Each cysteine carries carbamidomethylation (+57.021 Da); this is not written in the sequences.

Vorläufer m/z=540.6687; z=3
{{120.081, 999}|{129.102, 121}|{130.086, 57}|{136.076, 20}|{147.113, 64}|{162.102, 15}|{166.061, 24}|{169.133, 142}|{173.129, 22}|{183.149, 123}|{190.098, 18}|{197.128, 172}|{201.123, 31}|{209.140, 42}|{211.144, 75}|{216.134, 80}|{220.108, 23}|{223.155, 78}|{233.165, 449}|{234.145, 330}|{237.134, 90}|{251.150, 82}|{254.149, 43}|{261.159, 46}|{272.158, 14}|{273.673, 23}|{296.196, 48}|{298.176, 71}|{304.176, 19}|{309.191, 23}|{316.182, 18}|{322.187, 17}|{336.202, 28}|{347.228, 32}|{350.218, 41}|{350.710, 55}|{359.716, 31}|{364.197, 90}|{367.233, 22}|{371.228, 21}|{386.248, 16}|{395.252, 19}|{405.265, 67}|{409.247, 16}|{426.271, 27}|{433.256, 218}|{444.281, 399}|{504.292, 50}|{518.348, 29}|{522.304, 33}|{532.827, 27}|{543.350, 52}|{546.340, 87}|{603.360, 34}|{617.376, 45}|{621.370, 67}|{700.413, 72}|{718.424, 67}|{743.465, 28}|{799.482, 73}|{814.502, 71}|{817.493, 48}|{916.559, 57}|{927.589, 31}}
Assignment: FLPVVHIATVVPISK, 99%
Molecular formula: C79H130N18O18; Error: +2.0 ppm; Explained intensity: 81%; Backbone bonds with an ion: 10 of 14; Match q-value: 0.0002; Protein: Glycine reductase complex selenoprotein GrdB2 (grdB-2, Q73KU8); Protein positions: 365-379; Organism: Treponema denticola
Labelled peaks: 147.113 (y1) | 234.145 (y2) | 347.228 (y3) | 444.281 (y4) | 543.350 (y5) | 743.465 (y7) | 814.502 (y8) | 927.589 (y9) | 532.827 (y10(2+)) | 261.159 (b2) | 129.102 (y1-H2O) | 130.086 (y1-NH3) | 216.134 (y2-H2O) | 426.271 (y4-H2O) | 233.165 (a2) | 169.133 (internal-PV-CO) | 173.129 (internal-TV-CO) | 183.149 (internal-LP-CO) | 197.128 (internal-PV) | 201.123 (internal-TV) | 209.140 (internal-VH-CO) | 211.144 (internal-LP) | 223.155 (internal-HI-CO) | 237.134 (internal-VH) | 251.150 (internal-HI) | 254.149 (internal-ATV-H2O) | 272.158 (internal-ATV) | 296.196 (internal-PVV) | 298.176 (internal-PIS) | 322.187 (internal-HIA) | 336.202 (internal-VVH) | 350.218 (internal-VHI) | 371.228 (internal-ATVV) | 433.256 (internal-PVVH) | 546.340 (internal-PVVHI) | 617.376 (internal-PVVHIA) | 120.081 (Imm-F)

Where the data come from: Sample species: Treponema denticola ATCC 35405. Recorded for this sample: strain: ATCC 35405. Protease used: trypsin. The experiment used Q Exactive as its mass spectrometer.